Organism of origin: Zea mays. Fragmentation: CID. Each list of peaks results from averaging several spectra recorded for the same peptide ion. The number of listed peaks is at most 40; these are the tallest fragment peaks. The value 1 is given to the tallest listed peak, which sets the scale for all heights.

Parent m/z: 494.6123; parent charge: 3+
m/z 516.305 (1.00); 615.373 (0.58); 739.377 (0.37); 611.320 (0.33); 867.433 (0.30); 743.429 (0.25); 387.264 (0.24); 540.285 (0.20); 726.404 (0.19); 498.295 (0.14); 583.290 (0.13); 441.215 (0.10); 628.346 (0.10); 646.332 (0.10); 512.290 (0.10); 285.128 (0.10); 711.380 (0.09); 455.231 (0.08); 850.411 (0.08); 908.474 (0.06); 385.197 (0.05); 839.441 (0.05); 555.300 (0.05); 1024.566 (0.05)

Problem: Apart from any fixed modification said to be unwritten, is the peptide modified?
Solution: No modification to report.

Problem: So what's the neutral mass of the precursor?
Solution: The calculation (m/z − 1.00728) × 3 returns 1480.815 Da.

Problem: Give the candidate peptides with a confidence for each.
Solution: GVFHVAQQVELVR
P(correct): 99%

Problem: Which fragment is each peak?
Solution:
285.128 → int FH
387.264 → y3
441.215 → b4
455.231 → int FHVA
498.295 → y4-H2O
512.290 → y9-H2O++
516.305 → y4
540.285 → b5
611.320 → b6
615.373 → y5
711.380 → a7
726.404 → y6-NH3
739.377 → b7
743.429 → y6
839.441 → a8
850.411 → b8-NH3
867.433 → b8
1024.566 → y9-NH3

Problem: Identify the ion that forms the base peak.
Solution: m/z: 516.305 | Ion: y4 | Description: the last 4 residues (ELVR), charge 1+

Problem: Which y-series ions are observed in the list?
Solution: y3, y4, y5 and y6.

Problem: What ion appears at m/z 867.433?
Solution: m/z 867.433: b8, the first 8 residues (GVFHVAQQ), charge 1+.

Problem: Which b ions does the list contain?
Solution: b4, b5, b6, b7 and b8.